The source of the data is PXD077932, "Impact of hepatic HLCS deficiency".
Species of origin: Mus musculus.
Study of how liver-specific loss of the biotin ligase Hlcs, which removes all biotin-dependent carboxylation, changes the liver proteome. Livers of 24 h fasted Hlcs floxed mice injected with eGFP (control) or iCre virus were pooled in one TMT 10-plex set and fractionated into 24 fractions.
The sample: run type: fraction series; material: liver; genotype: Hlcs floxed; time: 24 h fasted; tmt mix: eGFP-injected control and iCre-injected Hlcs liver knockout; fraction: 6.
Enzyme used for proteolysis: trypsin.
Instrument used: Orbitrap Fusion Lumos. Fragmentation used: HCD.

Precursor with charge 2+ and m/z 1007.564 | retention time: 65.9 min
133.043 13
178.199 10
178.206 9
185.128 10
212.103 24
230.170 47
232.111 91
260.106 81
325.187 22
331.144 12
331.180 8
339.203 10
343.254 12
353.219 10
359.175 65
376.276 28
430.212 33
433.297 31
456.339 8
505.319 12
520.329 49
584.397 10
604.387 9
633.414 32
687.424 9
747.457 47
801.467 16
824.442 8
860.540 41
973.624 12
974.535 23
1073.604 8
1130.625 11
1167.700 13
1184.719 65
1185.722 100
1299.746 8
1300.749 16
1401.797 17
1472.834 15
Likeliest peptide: C[+57.0215]VVALATDPNILNLSGK[+229.1629] 99%
Chemical formula: C85[13C]4H153N22[15N]O27S | Bonds covered: 12 of 16 | Protein match: Dehydrogenase/reductase SDR family member 1 (Dhrs1, Q99L04) | Location: 235-251 | Precursor neutral mass: 2013.113 Da | Order taken from the database: C1-V2, L5-T7, P9-N10
Peak identities:
ion	m/z
a1	133.043
AL internal	185.128
PN internal	212.103
tag ion	230.170
a2	232.111
b2	260.106
PNI internal	325.187
a3	331.180
b3	359.175
y1	376.276
b4	430.212
y2	433.297
y3	520.329
y4	633.414
y5	747.457
y6	860.540
y7	973.624
y9-NH3	1167.700
y9	1184.719
y10	1299.746